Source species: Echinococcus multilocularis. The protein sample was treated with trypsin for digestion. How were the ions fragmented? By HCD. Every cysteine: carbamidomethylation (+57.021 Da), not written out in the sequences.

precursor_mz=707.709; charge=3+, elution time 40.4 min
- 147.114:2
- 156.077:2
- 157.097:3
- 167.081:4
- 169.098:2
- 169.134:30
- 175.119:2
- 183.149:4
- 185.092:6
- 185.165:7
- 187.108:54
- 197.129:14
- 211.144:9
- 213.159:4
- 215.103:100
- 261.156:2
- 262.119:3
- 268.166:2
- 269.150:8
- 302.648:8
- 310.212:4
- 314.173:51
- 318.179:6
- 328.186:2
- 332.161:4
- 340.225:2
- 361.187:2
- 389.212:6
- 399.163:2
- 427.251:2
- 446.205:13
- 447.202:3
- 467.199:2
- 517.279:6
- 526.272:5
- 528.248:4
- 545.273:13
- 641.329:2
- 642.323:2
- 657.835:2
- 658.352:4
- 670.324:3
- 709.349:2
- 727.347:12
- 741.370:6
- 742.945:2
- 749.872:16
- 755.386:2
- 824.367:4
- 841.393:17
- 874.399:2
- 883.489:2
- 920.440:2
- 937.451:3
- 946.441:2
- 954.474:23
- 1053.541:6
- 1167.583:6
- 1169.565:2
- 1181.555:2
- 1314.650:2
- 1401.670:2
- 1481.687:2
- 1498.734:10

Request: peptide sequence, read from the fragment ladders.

Precursor (3+) at m/z 707.709: neutral mass 2120.105 Da.

y ladder from the C-terminus, baseline water + proton = 19.018:
y1 147.114: +128.096 = K
y2 261.156: +114.042 = N
y3 318.179: +57.023 = G
y4 389.212: +71.033 = A
y5 526.272: +137.060 = H
y7 670.324: +144.052 = maybe G + S; order not shown
y8 727.347: +57.023 = G
y9 841.393: +114.046 = N
y10 954.474: +113.081 = L/I
y11 1053.541: +99.067 = V
y12 1167.583: +114.042 = N
y13 1314.650: +147.067 = F
y14 1401.670: +87.020 = S
y15 1498.734: +97.064 = P
What is left from the last y ion to MH+: 622.38 = an unresolved gap

The b ions, taken from the N-terminus, build up from a proton (1.007):
b2 215.103: +214.096 = maybe D + V; order not shown
b3 314.173: +99.070 = V
b4 427.251: +113.078 = L/I

Between the cleavages of b 427.251 and y 1498.734, by the precursor mass: 196.13 = maybe P + V; order not shown

Result: (214.096 Da)VL(196.13 Da)PSFNVLNG(144.052 Da)HAGNK, incomplete where a mass is shown. Read L as L or I.

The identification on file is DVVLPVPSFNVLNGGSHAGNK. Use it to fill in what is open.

214.096 = DV (calculated 214.095)
196.13 = PV (calculated 196.121)
144.052 = GS (calculated 144.053)
Peptide mass: 2120.101 Da (calculated).

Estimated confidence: firm, 99%
Peaks accounted for:
- 147.11: y1
- 157.10: internal PS-CO
- 167.08: internal PS-H2O
- 169.13: internal PV-CO
- 183.15: internal LP-CO
- 185.09: internal PS
- 185.17: internal VL-CO
- 187.11: a2
- 197.13: internal PV
- 211.14: internal LP
- 213.16: internal VL
- 215.10: b2
- 261.16: y2
- 262.12: internal FN
- 310.21: internal VLP
- 314.17: b3
- 318.18: y3
- 332.16: internal PSF
- 361.19: internal FNV
- 389.21: y4
- 427.25: b4
- 446.21: internal PSFN
- 526.27: y5
- 545.27: internal PSFNV
- 642.32: internal PVPSFN
- 657.84: y13²⁺
- 658.35: internal PSFNVL
- 670.32: y7
- 727.35: y8
- 741.37: y15-NH3²⁺
- 749.87: y15²⁺
- 824.37: y9-NH3
- 841.39: y9
- 937.45: y10-NH3
- 954.47: y10
- 1053.54: y11
- 1167.58: y12
- 1314.65: y13
- 1401.67: y14
- 1481.69: y15-NH3
- 1498.73: y15